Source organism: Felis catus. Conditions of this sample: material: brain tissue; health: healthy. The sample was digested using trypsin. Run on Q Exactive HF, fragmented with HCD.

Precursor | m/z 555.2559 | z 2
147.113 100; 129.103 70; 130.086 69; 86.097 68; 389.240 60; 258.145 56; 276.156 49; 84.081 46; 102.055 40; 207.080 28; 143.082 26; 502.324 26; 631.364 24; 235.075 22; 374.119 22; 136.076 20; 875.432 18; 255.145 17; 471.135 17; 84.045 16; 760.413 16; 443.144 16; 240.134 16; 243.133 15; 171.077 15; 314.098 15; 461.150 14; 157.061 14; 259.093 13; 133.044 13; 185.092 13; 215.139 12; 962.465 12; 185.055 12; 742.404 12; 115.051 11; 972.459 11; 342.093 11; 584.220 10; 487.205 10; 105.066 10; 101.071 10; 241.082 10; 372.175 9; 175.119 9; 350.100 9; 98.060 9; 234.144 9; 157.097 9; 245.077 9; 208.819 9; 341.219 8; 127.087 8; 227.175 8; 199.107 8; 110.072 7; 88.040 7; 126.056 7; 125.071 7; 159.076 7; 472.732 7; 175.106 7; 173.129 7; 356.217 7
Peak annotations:
mz,ion
84.045,Imm-E-H2O
84.081,Imm-K-NH3
86.097,Imm-L/I
88.040,Imm-D
102.055,Imm-E
129.103,y_1-H2O+
130.086,y_1-NH3+
147.113,y_1+
171.077,b_2-CH4SO+
207.080,a_2+
215.139,internal-EI-CO
227.175,internal-IL
235.075,b_2+
241.082,internal-EE-H2O
243.133,internal-EI
245.077,internal-DE
258.145,y_2-H2O+
259.093,internal-EE
276.156,y_2+
350.100,b_3+
356.217,internal-EIL
372.175,internal-EEI
374.119,internal-DEE
389.240,y_3+
461.150,internal-SDEE
472.732,y_8-H2O++
487.205,internal-DEEI
502.324,y_4+
631.364,y_5+
742.404,y_6-H2O+
760.413,y_6+
875.432,y_7+
962.465,y_8+
Peptide matches:
- M[Oxidation]SDEEILEK | secure
Calculated monoisotopic mass: 1108.4958 Da
Bond coverage: 8 of 8
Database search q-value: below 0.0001
From protein: non-specific serine/threonine protein kinase (PAK1, A0ABI8AHK4)
Protein positions: 247-255
Precursor neutral mass: 1108.497 Da
Order not fixed by the main ion series: none